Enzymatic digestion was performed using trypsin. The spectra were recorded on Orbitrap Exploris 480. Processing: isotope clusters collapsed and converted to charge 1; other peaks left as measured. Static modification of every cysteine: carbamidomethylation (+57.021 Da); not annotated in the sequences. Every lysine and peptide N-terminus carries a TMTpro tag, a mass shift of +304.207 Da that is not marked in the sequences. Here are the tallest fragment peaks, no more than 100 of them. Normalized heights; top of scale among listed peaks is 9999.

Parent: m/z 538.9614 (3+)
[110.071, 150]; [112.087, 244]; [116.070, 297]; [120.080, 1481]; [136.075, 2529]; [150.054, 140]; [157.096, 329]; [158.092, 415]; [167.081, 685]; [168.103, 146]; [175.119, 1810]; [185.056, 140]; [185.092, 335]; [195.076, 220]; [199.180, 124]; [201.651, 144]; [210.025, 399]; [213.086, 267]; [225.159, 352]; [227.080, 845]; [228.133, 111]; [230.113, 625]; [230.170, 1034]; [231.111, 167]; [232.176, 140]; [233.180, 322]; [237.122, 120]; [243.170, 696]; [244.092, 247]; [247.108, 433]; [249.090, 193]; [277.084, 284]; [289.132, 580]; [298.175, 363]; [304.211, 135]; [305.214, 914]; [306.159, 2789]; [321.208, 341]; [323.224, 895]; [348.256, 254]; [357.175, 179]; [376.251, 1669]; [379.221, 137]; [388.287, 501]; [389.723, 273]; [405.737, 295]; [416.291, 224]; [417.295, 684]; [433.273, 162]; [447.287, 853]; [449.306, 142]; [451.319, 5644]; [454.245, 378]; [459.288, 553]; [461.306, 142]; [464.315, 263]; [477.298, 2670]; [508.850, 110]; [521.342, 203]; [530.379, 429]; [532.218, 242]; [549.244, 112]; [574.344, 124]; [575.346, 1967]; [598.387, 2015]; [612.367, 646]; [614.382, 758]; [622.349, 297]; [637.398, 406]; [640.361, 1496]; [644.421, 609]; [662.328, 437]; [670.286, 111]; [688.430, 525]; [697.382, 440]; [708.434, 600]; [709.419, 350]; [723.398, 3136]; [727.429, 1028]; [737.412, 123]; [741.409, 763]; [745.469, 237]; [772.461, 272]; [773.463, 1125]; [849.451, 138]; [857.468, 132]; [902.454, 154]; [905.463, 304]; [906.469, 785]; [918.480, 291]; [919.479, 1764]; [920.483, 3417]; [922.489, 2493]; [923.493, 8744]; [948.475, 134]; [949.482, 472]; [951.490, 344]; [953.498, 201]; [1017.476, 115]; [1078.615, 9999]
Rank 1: ATYTM(+15.99)EFK (confidence 0.99)
Error: +0.2 ppm | Share of listed intensity explained: 30% | Backbone bonds with an ion: 7 of 7 | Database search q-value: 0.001 | Measured neutral mass: 1613.862 Da
Interpreted peaks: y1 = 451.319, b4-H2O = 723.398, b2 = 477.298, immonium Y = 136.075, y2 = 598.387, b1 = 376.251, b3 = 640.361, immonium F = 120.080, y3 = 727.429, tag ion = 305.214, b4 = 741.409, a3 = 612.367, b2-H2O = 459.288, y3-H2O = 709.419, b3-H2O = 622.349, a1 = 348.256, a2 = 449.306